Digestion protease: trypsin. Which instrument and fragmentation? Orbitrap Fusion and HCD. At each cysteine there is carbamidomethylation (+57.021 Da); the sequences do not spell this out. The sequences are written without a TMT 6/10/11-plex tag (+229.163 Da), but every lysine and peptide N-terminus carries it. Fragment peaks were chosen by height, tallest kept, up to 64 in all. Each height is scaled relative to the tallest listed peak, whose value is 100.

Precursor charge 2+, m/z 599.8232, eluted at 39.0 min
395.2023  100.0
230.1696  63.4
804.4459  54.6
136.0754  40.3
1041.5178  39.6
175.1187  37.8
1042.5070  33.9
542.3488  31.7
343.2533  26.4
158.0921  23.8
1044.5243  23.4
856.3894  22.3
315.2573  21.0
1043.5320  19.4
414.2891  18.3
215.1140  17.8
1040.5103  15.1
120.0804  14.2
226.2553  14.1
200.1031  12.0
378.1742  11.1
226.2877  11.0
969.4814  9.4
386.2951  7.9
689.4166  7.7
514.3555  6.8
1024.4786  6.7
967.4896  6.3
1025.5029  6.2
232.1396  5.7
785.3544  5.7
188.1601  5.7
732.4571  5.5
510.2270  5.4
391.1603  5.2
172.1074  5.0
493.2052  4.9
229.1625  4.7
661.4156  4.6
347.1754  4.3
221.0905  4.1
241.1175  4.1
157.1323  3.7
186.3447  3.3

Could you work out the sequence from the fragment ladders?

Neutral precursor mass: 1197.632 Da, from m/z 599.8232 at charge 2+.

y series (read from the C-terminus; start 19.018, water plus a proton):
y1 175.1187: +156.1009 = R
y2 232.1396: +57.0209 = G
y3 395.2023: +163.0627 = Y
y4 510.2270: +115.0247 = D
y6 785.3544: +275.1274 = possibly F + Q
y7 856.3894: +71.0350 = A
Delta (MH+ - last y): 342.25 = L/I with the terminal +229.16

b ladder as read from the N-terminus, with a proton (1.007) as the base:
b1 343.2533: +342.2460 = L/I with the terminal +229.16
b2 414.2891: +71.0358 = A
b3 542.3488: +128.0597 = Q
b4 689.4166: +147.0678 = F
b5 804.4459: +115.0293 = D
Interval from the last b ion to the full peptide (MH+ less H2O): 376.18 = an unassigned stretch

The peptide comes out as LAQFDYGR, calculated mass 1197.635 Da. These steps cannot tell L from I.

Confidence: firm
What each peak is:
| m/z | ion |
|---|---|
| 175.1187 | y1 |
| 232.1396 | y2 |
| 395.2023 | y3 |
| 510.2270 | y4 |
| 785.3544 | y6 |
| 856.3894 | y7 |
| 343.2533 | b1 |
| 414.2891 | b2 |
| 542.3488 | b3 |
| 689.4166 | b4 |
| 804.4459 | b5 |
| 158.0921 | y1-NH3 |
| 215.1140 | y2-NH3 |
| 378.1742 | y3-NH3 |
| 493.2052 | y4-NH3 |
| 315.2573 | a1 |
| 386.2951 | a2 |
| 514.3555 | a3 |
| 172.1074 | internal-AQ-CO |
| 200.1031 | internal-AQ |
| 221.0905 | internal-YG |
| 391.1603 | internal-QFD |
| 120.0804 | immonium F |
| 136.0754 | immonium Y |
| 230.1696 | cleaved tag |